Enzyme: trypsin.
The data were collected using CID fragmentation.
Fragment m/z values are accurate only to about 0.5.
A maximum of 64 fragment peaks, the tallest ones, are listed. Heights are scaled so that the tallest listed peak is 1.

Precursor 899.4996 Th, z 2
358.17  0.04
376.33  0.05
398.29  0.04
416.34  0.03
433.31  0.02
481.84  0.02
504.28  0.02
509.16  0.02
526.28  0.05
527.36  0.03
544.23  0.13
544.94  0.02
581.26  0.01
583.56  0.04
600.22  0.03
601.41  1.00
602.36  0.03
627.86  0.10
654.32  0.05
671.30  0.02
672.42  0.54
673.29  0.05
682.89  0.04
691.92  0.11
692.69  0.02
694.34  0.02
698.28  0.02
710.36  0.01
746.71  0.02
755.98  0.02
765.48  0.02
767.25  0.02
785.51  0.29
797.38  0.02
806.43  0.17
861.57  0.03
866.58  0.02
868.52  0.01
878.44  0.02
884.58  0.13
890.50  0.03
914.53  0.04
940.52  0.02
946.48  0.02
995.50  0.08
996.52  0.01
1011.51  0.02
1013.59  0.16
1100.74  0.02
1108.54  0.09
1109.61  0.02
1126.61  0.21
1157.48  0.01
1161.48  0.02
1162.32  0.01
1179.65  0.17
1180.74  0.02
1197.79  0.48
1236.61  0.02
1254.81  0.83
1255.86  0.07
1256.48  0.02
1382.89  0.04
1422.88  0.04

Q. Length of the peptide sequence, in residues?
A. It has 15 residues.

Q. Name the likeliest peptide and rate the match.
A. SVTQQPGSEVIAPQK[+229.1629] (prob. 99%)

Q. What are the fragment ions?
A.
- y1-H2O, 358.17
- y1, 376.33
- b4-H2O, 398.29
- b4, 416.34
- y2, 504.28
- b5-H2O, 526.28
- b5, 544.23
- y3-H2O, 583.56
- y3, 601.41
- y3 isotope, 602.36
- y10++, 627.86
- y4-H2O, 654.32
- y4, 672.42
- y4 isotope, 673.29
- y11++, 691.92
- y5 or b8, 785.51
- y13++, 806.43
- y6, 884.58
- parent-H2O++, 890.50
- b9, 914.53
- b10-H2O, 995.50
- b10 or y7, 1013.59
- y8, 1100.74
- b11-H2O, 1108.54
- b11, 1126.61
- b12-H2O, 1179.65
- b12, 1197.79
- y10, 1254.81
- y10 isotope, 1255.86
- y11, 1382.89
- b14, 1422.88

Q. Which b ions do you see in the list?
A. b4, b5, b9, b11, b12 and b14.